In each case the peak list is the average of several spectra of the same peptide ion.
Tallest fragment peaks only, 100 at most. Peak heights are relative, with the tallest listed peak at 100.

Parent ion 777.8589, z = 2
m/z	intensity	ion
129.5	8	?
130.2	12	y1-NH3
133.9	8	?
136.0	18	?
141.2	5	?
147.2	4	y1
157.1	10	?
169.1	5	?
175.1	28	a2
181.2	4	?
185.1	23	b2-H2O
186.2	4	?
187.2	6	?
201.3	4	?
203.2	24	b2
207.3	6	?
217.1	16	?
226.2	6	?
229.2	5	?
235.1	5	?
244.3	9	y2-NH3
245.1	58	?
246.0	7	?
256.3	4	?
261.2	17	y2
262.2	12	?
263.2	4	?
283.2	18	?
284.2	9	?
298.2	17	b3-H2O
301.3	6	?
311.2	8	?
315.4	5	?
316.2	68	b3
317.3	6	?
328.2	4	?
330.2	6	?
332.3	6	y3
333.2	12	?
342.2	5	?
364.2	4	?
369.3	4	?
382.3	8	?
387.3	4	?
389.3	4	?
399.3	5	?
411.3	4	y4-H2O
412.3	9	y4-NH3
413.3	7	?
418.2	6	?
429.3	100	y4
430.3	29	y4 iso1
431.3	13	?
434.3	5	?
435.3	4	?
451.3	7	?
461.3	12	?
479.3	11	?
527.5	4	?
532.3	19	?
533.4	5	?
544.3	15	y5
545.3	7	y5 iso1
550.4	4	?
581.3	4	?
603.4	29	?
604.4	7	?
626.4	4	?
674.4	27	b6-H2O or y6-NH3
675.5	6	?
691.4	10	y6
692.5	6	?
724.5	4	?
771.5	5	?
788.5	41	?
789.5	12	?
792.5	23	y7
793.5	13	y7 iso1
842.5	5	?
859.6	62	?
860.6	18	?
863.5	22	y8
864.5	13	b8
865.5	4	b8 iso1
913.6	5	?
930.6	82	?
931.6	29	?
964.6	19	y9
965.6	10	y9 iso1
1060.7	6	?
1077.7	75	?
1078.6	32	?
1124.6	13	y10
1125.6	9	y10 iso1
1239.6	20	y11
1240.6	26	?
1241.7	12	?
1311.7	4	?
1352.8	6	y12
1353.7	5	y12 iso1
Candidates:
#1 TTLDC(+57.02)TATFDPANK [firm, 99%]
Modified residues: carbamidomethylation on C5; Bonds covered: 12 of 13

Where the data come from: Species of origin: Zea mays. Fragmentation was carried out by HCD. Fragment tolerance: 0.5 m/z.